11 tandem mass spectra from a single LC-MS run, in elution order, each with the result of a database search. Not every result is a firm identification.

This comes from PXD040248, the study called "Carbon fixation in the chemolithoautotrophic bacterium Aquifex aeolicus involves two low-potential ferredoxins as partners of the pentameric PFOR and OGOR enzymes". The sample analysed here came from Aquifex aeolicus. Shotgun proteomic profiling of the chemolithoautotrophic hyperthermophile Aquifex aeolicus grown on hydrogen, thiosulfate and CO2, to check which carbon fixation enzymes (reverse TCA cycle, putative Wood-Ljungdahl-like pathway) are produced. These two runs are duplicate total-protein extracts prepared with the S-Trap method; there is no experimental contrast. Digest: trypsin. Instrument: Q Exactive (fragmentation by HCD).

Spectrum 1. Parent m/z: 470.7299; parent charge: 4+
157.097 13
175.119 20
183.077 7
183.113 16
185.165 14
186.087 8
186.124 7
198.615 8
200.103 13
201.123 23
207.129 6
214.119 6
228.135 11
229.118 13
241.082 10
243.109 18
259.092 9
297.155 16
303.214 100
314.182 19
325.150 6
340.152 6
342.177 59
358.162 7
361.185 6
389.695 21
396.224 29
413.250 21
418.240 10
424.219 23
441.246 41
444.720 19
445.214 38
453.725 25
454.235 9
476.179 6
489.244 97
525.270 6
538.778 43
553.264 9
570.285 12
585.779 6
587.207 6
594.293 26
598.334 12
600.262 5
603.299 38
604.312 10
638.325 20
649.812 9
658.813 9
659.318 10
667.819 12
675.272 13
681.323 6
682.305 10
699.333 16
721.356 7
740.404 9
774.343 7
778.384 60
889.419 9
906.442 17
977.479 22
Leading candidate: unidentified

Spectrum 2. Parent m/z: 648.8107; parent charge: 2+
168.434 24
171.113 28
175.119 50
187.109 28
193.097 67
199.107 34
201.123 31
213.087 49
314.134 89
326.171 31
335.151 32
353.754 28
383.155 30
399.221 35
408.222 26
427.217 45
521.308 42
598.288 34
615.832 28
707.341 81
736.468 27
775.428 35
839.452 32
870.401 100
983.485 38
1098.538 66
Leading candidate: TPDIYSE[Methyl]GC[Carbamidomethyl]IK (confidence 0.80)
What each peak is: 870.401 is y(7) | 314.134 is b(3) | 707.341 is y(6) | 213.087 is int. PD | 427.217 is b(4) | 983.485 is y(8) | 399.221 is a(4) | 598.288 is y(10) 2+ | 199.107 is b(2) | 326.171 is int. PDI | 171.113 is a(2)

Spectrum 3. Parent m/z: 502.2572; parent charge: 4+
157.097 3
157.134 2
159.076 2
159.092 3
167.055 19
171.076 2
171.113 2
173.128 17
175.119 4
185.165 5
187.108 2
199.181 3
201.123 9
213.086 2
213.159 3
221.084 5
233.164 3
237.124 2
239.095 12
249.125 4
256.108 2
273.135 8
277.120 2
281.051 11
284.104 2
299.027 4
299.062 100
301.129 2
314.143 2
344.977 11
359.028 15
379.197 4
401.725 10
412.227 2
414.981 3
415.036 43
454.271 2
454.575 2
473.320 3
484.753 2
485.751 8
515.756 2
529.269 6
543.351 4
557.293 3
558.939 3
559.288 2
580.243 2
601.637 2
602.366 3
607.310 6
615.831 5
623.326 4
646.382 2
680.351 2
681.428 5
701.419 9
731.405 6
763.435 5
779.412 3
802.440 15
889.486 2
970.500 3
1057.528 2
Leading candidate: EMGYVVIGVSPDSTASHKK isolated at M+1 (confidence 0.40)
What each peak is: 485.751 is y(9) 2+ | 529.269 is y(10) 2+ | 607.310 is y(12) 2+ | 970.500 is y(9) | 580.243 is b(5) | 1057.528 is y(10)

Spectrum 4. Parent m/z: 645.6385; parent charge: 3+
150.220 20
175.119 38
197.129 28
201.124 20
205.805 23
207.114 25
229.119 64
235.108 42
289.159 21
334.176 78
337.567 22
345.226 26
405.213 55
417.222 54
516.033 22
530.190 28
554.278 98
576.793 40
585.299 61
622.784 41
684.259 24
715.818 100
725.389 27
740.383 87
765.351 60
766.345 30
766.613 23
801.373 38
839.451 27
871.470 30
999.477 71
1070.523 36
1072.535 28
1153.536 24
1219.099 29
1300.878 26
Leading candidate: GLYAIGEC[Carbamidomethyl]AC[Carbamidomethyl]VSVHGANR isolated at M+1 (confidence 0.99)
Share of listed intensity explained: 47%
Taxon: Aquifex aeolicus
Stretches of unproven order: G1-Y3, I5-C8, S12-V13, G15-A16
What each peak is: 554.278 is y(5) | 740.383 is y(7) | 334.176 is b(3) | 999.477 is y(9) | 765.351 is y(14) 2+ | 405.213 is b(4) | 417.222 is y(4) | 235.108 is int. YA | 175.119 is y(1) | 1070.523 is y(10) | 839.451 is y(8) | 207.114 is int. YA-CO | 289.159 is y(2)

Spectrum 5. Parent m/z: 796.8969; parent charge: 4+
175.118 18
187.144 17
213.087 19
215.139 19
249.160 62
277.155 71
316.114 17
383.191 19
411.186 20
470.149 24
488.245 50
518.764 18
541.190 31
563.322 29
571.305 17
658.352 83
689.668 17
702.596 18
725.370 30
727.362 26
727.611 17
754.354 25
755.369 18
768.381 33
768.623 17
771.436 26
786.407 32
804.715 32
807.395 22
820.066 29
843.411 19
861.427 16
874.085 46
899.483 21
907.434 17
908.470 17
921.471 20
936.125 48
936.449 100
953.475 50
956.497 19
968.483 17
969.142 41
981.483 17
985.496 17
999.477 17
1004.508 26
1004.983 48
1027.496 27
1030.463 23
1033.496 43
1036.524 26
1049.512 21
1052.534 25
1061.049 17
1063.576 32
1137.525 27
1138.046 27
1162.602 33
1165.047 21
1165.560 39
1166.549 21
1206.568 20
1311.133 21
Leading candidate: LYVSVYKDDEEAYRIWNEHIGIPSER isolated at M+3 (confidence 0.90)
Share of listed intensity explained: 26%
Taxon: Aquifex aeolicus
Stretches of unproven order: L1-Y2, S4-V5, Y6-K7, D8-E10, E11-H19, G21-I22, P23-E25
What each peak is: 658.352 is y(6) | 277.155 is b(2) | 249.160 is a(2) | 488.245 is y(4) | 936.125 is y(23) 3+ | 874.085 is y(21) 3+ | 969.142 is y(24) 3+ | 771.436 is y(7) | 1165.047 is y(19) 2+ | 175.118 is y(1) | 985.496 is y(16) 2+

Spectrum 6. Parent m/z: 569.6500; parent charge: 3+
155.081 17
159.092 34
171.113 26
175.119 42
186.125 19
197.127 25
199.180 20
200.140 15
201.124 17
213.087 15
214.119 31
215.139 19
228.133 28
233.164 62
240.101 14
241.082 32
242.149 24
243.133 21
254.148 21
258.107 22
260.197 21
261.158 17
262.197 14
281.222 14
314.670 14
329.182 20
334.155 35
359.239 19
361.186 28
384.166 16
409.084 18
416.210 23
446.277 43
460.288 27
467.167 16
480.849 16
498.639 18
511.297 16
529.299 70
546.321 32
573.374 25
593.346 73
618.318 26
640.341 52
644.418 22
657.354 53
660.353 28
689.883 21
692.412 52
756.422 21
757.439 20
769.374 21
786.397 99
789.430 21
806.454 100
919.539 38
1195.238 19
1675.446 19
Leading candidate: KASELQELNVFWIK isolated at M+2 (confidence 0.99)
Share of listed intensity explained: 54%
Taxon: Aquifex aeolicus
Stretches of unproven order: K1-A2, S3-E4, I13-K14
What each peak is: 806.454 is y(6) | 786.397 is b(7) | 593.346 is y(4) | 529.299 is b(5) | 657.354 is b(6) | 692.412 is y(5) | 446.277 is y(3) | 919.539 is y(7) | 334.155 is int. FW | 159.092 is imm W | 214.119 is int. NV | 361.186 is int. NVF | 228.133 is int. LN | 242.149 is int. LQ | 416.210 is b(4) | 258.107 is int. QE | 769.374 is b(7)-NH3 | 789.430 is y(6)-NH3 | 243.133 is int. EL | 260.197 is y(2) | 329.182 is b(6) 2+ | 215.139 is int. EL-CO | 186.125 is int. NV-CO | 200.140 is b(2)

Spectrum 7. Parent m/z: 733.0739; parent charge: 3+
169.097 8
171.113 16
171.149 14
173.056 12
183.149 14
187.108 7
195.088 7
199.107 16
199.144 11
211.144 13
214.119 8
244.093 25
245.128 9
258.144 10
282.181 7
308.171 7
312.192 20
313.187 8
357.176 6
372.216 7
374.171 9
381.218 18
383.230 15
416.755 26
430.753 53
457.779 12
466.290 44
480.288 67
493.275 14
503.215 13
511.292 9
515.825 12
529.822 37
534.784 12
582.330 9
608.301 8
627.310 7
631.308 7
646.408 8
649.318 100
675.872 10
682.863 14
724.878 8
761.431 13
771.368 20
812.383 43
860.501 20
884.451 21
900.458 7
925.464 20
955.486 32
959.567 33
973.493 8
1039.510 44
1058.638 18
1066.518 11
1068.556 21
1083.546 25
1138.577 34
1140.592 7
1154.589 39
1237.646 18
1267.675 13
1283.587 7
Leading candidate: HGIKPIDVVVVNLYPFEEK isolated at M+1 (confidence 0.99)
Share of listed intensity explained: 57%
Taxon: Aquifex aeolicus
Stretches of unproven order: H1-G2, K4-I6, P15-K19
What each peak is: 649.318 is y(5) | 480.288 is b(9) 2+ | 430.753 is b(8) 2+ | 1039.510 is y(8) | 812.383 is y(6) | 529.822 is b(10) 2+ | 1138.577 is y(9) | 959.567 is b(9) | 860.501 is b(8) | 925.464 is y(7) | 381.218 is b(7) 2+ | 1237.646 is y(10) | 1058.638 is b(10) | 171.113 is int. GI | 183.149 is int. PI-CO | 171.149 is int. VV-CO | 503.215 is int. PFEE | 211.144 is int. PI | 761.431 is b(7) | 199.144 is int. VV | 258.144 is y(2)-H2O | 374.171 is int. PFE | 245.128 is int. PF | 313.187 is int. VVN | 646.408 is b(6) | 214.119 is int. VN | 631.308 is y(5)-H2O | 372.216 is b(7)-H2O 2+ | 308.171 is b(3) | 195.088 is b(2)

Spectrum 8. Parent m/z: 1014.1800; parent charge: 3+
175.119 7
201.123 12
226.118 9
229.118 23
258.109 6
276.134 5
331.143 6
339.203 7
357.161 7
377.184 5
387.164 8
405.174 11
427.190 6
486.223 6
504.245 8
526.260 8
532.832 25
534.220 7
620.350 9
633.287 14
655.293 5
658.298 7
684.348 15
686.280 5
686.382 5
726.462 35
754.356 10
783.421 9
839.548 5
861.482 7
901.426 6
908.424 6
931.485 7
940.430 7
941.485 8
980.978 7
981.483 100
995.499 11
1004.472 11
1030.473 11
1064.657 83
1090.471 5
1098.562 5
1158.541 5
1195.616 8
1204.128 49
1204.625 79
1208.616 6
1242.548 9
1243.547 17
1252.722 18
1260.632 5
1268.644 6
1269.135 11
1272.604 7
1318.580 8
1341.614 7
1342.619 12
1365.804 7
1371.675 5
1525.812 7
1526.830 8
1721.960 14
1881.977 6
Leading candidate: VEFGAEPNTNVC[Carbamidomethyl]PVC[Carbamidomethyl]LGMPGALPIVNKR isolated at M+1 (confidence 0.90)
Share of listed intensity explained: 58%
Taxon: Aquifex aeolicus
Stretches of unproven order: V1-E2, F3-A5, P7-V11, P13-C15, G17-M18, P19-A21, P23-K27
What each peak is: 1064.657 is y(10) | 1204.625 is y(22) 2+ isotope | 1204.128 is y(22) 2+ | 726.462 is y(6) | 532.832 is y(10) 2+ | 229.118 is b(2) | 1252.722 is y(12) | 633.287 is b(6) | 1721.960 is y(16) | 201.123 is a(2) | 1269.135 is y(23) 2+ isotope | 405.174 is int. EFGA | 226.118 is int. PGA | 504.245 is b(5) | 1318.580 is b(12) | 526.260 is int. PNTNV | 1195.616 is y(22)-NH3 2+ | 175.119 is y(1) | 339.203 is int. PGAL | 861.482 is y(16) 2+ | 357.161 is int. VC[Carbamidomethyl]P | 1365.804 is y(13) | 331.143 is int. C[Carbamidomethyl]LG | 1268.644 is y(23) 2+ | 427.190 is int. PNTN | 258.109 is int. GAE | 1881.977 is y(17) | 276.134 is int. FGA | 1158.541 is b(11) | 839.548 is y(7)

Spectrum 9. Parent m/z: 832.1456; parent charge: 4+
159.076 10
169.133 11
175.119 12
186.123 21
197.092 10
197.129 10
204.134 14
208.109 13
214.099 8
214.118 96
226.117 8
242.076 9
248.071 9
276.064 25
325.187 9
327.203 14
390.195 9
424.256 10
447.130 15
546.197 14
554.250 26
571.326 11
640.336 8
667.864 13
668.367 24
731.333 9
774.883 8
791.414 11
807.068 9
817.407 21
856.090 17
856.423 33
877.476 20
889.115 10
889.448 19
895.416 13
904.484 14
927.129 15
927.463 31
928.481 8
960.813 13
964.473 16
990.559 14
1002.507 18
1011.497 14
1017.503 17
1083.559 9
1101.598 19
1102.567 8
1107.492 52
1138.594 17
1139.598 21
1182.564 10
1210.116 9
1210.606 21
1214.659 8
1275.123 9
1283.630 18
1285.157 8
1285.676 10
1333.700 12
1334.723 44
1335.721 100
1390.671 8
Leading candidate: DC[Carbamidomethyl]GNVNVFTDDDFDRAHDKIIFNLIADGK isolated at M+1 (confidence 0.85)
Share of listed intensity explained: 28%
Taxon: Aquifex aeolicus
Stretches of unproven order: D1-C2, G3-N4, T9-I20, F22-I25, A26-D27, G28-K29
What each peak is: 856.423 is y(22) 3+ isotope | 927.463 is y(24) 3+ isotope | 276.064 is b(2) | 186.123 is y(2)-H2O | 877.476 is y(8) | 889.448 is y(23) 3+ isotope | 1283.630 is y(22) 2+ | 856.090 is y(22) 3+ | 927.129 is y(24) 3+ | 447.130 is b(4) | 546.197 is b(5) | 990.559 is y(9) | 904.484 is y(16)-H2O 2+ | 204.134 is y(2) | 889.115 is y(23) 3+ | 1275.123 is y(22)-NH3 2+ | 807.068 is y(21) 3+ | 390.195 is y(4) | 248.071 is a(2)

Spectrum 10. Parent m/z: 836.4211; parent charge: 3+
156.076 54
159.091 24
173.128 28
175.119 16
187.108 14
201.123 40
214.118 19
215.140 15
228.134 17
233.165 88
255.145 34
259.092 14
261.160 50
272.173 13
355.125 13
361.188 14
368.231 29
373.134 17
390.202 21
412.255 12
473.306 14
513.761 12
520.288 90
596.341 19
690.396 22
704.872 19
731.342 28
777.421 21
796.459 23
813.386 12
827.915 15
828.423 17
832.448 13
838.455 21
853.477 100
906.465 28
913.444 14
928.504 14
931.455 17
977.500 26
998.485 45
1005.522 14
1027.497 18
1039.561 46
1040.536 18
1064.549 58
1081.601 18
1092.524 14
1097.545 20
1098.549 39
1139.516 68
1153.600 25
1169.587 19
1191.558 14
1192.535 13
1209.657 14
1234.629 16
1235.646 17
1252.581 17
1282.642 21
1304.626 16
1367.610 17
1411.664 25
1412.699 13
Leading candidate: TVLQVALEN[Deamidated]GIDIPYFC[Carbamidomethyl]YHPR isolated at M+1 (confidence 0.60); TVLQ[Deamidated]VALENGIDIPYFC[Carbamidomethyl]YHPR isolated at M+1 (confidence 0.05)
What each peak is (best match): 1139.516 is y(8) | 201.123 is b(2) | 255.145 is y(2)-NH3 | 173.128 is a(2) | 1252.581 is y(9) | 1367.610 is y(10) | 175.119 is y(1) | 272.173 is y(2)

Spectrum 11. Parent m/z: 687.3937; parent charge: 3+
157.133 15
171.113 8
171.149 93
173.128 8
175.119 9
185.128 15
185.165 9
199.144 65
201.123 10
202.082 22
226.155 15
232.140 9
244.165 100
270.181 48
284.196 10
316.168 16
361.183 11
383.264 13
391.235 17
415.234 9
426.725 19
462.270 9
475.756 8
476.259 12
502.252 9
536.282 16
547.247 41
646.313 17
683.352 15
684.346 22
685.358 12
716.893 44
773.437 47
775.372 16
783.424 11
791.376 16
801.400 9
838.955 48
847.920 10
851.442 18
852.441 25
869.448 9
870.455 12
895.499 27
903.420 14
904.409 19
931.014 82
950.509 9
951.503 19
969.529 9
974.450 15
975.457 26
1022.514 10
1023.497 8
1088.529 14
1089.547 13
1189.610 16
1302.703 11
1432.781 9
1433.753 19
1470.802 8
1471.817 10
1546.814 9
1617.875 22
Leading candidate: VVALMLGLDSIRDTIAFPK isolated at M+1 (confidence 0.90)
Share of listed intensity explained: 54%
Taxon: Aquifex aeolicus
Stretches of unproven order: G7-I15, P18-K19
What each peak is: 244.165 is y(2) | 171.149 is a(2) | 931.014 is y(17) 2+ | 199.144 is b(2) | 838.955 is y(15) 2+ | 270.181 is b(3) | 773.437 is y(14) 2+ | 716.893 is y(13) 2+ | 895.499 is y(16) 2+ | 391.235 is y(3) | 316.168 is int. ALM | 157.133 is int. AL-CO | 185.128 is int. AL | 226.155 is y(2)-H2O | 383.264 is b(4) | 201.123 is int. SI | 284.196 is int. VAL | 1432.781 is y(13) | 462.270 is y(4) | 415.234 is int. VALM | 173.128 is int. SI-CO | 171.113 is int. VA